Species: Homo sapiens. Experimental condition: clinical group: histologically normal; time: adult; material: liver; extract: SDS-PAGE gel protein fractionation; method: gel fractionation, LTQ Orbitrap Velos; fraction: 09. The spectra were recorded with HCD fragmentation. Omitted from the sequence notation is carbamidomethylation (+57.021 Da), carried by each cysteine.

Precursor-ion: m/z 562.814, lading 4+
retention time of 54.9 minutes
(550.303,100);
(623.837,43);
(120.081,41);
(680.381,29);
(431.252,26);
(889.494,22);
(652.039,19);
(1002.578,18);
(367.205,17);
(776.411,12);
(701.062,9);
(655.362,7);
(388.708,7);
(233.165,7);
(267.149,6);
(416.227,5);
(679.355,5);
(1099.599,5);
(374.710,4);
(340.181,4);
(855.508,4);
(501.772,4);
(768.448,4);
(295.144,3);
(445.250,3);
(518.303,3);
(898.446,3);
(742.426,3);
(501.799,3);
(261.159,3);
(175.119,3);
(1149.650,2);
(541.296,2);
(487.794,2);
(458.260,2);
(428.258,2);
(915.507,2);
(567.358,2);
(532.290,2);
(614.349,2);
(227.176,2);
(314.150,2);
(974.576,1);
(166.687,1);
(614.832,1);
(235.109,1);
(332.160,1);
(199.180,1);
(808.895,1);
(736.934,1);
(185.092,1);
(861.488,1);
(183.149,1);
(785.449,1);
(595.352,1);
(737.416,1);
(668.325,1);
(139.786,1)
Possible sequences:
* FFIRDPILFPSFIHSQKR (confident)
Monoisotopic mass: 2247.2317 Da | Bonds covered: 14 of 17 | Organism: Homo sapiens | Order taken from the database: R4-D5, S15-K17
Fragment assignments: 120.08 = F immonium, 175.12 = y1, 185.09 = internal-PS, 199.18 = internal-IL-CO, 227.18 = internal-IL, 233.17 = internal-FI-CO, 235.11 = internal-SF, 261.16 = internal-FI, 267.15 = a2, 295.14 = b2, 314.15 = internal-FPS-H2O, 332.16 = internal-FPS, 340.18 = b5²⁺, 367.21 = y9³⁺, 388.71 = b6²⁺, 416.23 = y10³⁺, 445.25 = b7²⁺, 458.26 = y7²⁺, 501.77 = y8²⁺, 518.30 = y4, 532.29 = internal-FIRD, 541.30 = y9-H2O²⁺, 550.30 = y9²⁺, 614.35 = y15³⁺, 614.83 = y10-H2O²⁺, 623.84 = y10²⁺, 652.04 = y16³⁺, 655.36 = y5, 679.36 = b5, 680.38 = y11²⁺, 701.06 = y17³⁺, 768.45 = y6, 776.41 = b6, 785.45 = y13²⁺, 889.49 = b7, 915.51 = y7, 974.58 = a8, 1002.58 = b8, 1099.60 = y9, 1149.65 = b9